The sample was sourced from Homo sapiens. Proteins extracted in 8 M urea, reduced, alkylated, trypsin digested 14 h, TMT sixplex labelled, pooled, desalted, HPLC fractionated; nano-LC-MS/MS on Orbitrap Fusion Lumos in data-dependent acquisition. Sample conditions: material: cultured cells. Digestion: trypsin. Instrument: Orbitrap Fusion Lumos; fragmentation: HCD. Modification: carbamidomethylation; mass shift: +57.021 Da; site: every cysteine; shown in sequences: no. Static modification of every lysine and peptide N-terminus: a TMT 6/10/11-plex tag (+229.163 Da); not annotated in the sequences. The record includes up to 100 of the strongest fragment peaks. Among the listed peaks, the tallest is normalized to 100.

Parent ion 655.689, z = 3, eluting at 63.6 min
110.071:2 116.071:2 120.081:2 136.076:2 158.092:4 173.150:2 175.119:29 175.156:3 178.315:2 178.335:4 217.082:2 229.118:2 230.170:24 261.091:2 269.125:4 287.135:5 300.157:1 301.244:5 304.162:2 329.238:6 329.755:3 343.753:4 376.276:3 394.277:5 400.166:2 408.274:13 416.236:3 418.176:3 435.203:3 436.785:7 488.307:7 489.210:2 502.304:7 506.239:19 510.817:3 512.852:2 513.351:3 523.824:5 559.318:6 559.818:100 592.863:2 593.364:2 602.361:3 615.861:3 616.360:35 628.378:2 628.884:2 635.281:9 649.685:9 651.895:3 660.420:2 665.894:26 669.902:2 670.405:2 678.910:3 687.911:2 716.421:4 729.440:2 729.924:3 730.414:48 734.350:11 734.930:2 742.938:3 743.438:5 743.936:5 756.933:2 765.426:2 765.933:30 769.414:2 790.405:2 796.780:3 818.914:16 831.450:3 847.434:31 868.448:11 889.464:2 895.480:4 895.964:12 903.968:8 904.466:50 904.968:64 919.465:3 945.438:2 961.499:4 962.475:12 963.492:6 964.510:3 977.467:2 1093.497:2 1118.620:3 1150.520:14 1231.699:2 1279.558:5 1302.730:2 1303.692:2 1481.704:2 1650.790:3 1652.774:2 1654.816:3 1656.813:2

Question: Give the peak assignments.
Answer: y1 (175.12) | y2 (304.16) | y3 (435.20) | y4 (506.24) | y5 (635.28) | y6 (734.35) | y7 (847.43) | y9 (1093.50) | y10 (1150.52) | y11 (1279.56) | y12^2 (818.91) | b1 (329.24) | b2^2 (343.75) | b3^2 (408.27) | b4^2 (436.79) | b5^2 (502.30) | b6 (1118.62) | b6^2 (559.82) | b7^2 (616.36) | b8^2 (665.89) | b9^2 (730.41) | b10^2 (765.93) | b11^2 (831.45) | y1-NH3 (158.09) | y2-NH3 (287.14) | y3-NH3 (418.18) | y4-NH3 (489.21) | y8-NH3 (945.44) | b10-H2O^2 (756.93) | a1 (301.24) | p-H2O^3 (649.69) | internal N[+0.9840]I (229.12) | internal ME (261.09) | internal VEA (300.16) | intact tag (230.17)

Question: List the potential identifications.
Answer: VKEGMN[+0.9840]IVEAMER
How sure: firm
Alternative assignments: nothing close

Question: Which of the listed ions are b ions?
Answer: b1, b2, b3, b4, b5, b6, b7, b8, b9, b10 and b11.

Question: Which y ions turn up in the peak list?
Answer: y1, y2, y3, y4, y5, y6, y7, y9, y10, y11 and y12.

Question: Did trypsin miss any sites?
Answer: No cut occurred after K2, so the count is 1.